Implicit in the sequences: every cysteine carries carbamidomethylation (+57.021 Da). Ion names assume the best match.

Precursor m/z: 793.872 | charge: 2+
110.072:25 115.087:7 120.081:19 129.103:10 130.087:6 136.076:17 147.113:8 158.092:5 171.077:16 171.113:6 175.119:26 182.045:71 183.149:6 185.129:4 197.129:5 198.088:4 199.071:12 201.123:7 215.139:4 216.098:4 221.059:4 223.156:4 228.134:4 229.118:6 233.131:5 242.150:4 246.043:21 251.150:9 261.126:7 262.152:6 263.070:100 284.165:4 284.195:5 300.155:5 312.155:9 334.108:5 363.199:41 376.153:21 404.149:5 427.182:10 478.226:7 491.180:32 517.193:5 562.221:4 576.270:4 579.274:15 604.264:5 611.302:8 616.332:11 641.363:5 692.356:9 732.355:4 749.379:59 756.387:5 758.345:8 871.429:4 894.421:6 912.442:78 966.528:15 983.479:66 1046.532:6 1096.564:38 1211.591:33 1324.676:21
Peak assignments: 136.076 = immonium Y | 158.092 = y1-NH3 | 171.113 = int(GL) | 175.119 = y1 | 185.129 = int(LA) | 197.129 = int(LT-H2O) | 199.071 = b2-CH4SO | 201.123 = int(LD-CO) | 215.139 = int(LT) | 229.118 = int(LD) | 233.131 = int(M[+15.9949]L-CO) | 261.126 = int(M[+15.9949]L) | 262.152 = y2 | 263.070 = b2 | 300.155 = int(DLA) | 312.155 = b3-CH4SO | 363.199 = y3 | 376.153 = b3 | 427.182 = b4-CH4SO | 478.226 = y4 | 491.180 = b4 | 576.270 = a5 | 579.274 = y5 | 604.264 = b5 | 611.302 = b6-CH4SO | 692.356 = y6 | 732.355 = y7-NH3 | 749.379 = y7 | 912.442 = y8 | 983.479 = y9 | 1096.564 = y10 | 1211.591 = y11 | 1324.676 = y12
Peptide matches: {"DM[+15.9949]LDLAYGLTDTSR": "very strong"}
Modified residues: oxidation on M2; Monoisotopic mass: 1585.7294 Da; Intensity explained: 69%; Bond coverage: 12 of 13; Order not shown by the fragments: D1-M2

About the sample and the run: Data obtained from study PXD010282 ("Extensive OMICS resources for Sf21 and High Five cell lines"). Species in the dataset: Spodoptera frugiperda and Trichoplusia ni. Sample details: strain: Sf21; material: cells; extract: tryptic peptides, high pH reversed-phase prefractionated; method: MaxQuant Andromeda peak list, HCD FTMS. The proteins had been digested by trypsin. Processing: isotope clusters collapsed and converted to charge 1; other peaks left as measured.